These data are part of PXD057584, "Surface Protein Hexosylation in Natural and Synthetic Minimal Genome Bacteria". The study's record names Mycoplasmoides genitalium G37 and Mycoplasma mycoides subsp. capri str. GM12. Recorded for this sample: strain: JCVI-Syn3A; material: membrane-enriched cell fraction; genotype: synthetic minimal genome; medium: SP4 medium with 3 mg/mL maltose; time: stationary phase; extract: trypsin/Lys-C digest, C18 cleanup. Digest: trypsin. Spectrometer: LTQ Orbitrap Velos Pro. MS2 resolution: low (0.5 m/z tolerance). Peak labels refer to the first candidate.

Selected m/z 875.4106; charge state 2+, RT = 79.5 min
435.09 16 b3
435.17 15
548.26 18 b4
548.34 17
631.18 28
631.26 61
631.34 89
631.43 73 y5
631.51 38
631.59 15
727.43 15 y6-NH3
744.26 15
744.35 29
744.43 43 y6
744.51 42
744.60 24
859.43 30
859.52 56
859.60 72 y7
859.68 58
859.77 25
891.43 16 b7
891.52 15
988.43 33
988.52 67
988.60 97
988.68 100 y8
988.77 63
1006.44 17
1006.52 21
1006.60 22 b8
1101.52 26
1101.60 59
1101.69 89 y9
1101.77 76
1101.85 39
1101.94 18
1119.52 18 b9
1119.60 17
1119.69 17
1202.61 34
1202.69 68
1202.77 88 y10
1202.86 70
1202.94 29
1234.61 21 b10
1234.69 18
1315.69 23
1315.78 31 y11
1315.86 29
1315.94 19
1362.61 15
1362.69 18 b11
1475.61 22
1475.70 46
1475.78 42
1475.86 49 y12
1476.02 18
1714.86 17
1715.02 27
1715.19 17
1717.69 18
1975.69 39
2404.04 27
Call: [Carbamidomethyl]-C[Carbamidomethyl]GC[Carbamidomethyl]LTLEDLDQIQK [moderate]
Observed mass: 1748.807 Da